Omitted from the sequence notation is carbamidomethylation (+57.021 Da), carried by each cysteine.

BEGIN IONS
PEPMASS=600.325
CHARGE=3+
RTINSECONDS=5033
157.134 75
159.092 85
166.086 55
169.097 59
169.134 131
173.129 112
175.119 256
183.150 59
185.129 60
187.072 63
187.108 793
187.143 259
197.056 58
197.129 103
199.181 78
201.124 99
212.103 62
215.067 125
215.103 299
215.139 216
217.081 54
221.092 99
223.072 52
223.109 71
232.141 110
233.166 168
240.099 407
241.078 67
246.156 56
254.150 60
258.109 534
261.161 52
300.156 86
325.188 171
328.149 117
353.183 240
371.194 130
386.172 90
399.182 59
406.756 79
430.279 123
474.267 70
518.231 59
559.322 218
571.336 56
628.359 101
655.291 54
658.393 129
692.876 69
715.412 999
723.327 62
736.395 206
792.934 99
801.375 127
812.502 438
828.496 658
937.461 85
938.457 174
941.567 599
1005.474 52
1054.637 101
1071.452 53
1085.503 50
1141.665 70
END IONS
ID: DVLSENSIEPLKEVAR
Estimated probability: 0.99
Modifications: none; Molecular formula: C77H131N21O28; Theoretical neutral mass: 1797.9472 Da; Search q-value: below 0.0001; Protein match: Fadd (E9JEH5); Protein positions: 61-76; Species: Bombyx mori; Order taken from the database: D1-V2, I8-E9, P10-K12, E13-V14
Fragment assignments: 175.119 y1, 246.156 y2, 474.267 y4, 812.502 y7, 406.756 y7++, 1054.637 y9, 1141.665 y10, 571.336 y10++, 628.359 y11++, 692.876 y12++, 736.395 y13++, 792.934 y14++, 215.103 b2, 187.108 a2, 300.156 internal EVA

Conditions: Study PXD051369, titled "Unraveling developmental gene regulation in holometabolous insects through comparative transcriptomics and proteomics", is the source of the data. Derived from Bombyx mori. Sample conditions: material: whole animal; time: pupa, day 3 post-pupation; stage: pupa. enzyme=trypsin. Fragmentation was carried out by HCD, with Orbitrap Exploris 480 as the instrument.